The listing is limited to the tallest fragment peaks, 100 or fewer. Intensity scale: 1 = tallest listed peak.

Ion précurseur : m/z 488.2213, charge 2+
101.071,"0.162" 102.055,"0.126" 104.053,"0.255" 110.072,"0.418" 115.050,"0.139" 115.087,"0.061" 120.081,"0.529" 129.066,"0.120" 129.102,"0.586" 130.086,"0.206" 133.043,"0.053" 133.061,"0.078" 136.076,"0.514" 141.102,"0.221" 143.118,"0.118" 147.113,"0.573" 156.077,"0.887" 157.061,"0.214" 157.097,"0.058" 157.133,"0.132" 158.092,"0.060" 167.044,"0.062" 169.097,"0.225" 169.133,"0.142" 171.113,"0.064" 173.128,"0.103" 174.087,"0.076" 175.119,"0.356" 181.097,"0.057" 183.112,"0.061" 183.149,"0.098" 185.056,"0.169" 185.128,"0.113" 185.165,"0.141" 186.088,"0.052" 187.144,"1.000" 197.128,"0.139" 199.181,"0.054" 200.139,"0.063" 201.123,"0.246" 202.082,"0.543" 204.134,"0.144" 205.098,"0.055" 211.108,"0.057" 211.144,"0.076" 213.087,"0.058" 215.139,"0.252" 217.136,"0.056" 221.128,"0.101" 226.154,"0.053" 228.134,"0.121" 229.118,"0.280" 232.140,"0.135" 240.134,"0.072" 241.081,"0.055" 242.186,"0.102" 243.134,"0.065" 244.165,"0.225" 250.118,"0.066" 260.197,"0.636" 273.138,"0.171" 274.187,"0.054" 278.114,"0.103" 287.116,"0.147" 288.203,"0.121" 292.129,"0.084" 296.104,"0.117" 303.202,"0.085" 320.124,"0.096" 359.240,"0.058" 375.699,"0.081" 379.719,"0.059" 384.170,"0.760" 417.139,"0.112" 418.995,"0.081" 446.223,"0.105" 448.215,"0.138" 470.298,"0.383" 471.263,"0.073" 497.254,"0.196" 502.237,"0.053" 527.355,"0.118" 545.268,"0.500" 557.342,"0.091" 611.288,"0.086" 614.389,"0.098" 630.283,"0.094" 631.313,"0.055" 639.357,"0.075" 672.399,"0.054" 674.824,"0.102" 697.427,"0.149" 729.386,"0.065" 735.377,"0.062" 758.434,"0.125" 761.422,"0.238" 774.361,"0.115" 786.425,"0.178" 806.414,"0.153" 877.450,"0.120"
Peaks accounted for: y_1 +H at 156.077, y_2 +M at 287.116, y_3 +P at 384.170, y_4 +L at 497.254, y_6 +YN at 774.361, b_2 +SN at 202.082, b_2-NH3 at 185.056, a_2 at 174.087, imm M at 104.053, imm H at 110.072, imm Y at 136.076
Candidates: {"SNYNLPMH": 0.99}
Precursor error: +0.0 ppm
Bond coverage: 5 of 7
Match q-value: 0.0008
Source protein: Large ribosomal subunit protein uL4 (RPL4, P36578)
Measured neutral mass: 974.428 Da
Cleavage: one end was not made by the enzyme
Stretches of unproven order: S1-N2, Y3-N4

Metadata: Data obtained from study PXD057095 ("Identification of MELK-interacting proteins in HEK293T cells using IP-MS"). The sample is from Homo sapiens. Sample details: strain: HEK293T; material: cell lysate; extract: anti-FLAG immunoprecipitate, 3×FLAG peptide eluate; time: 48 h after transfection. Protease for the digest: trypsin. The mass spectrometer used was Q Exactive HF, with HCD as the fragmentation method.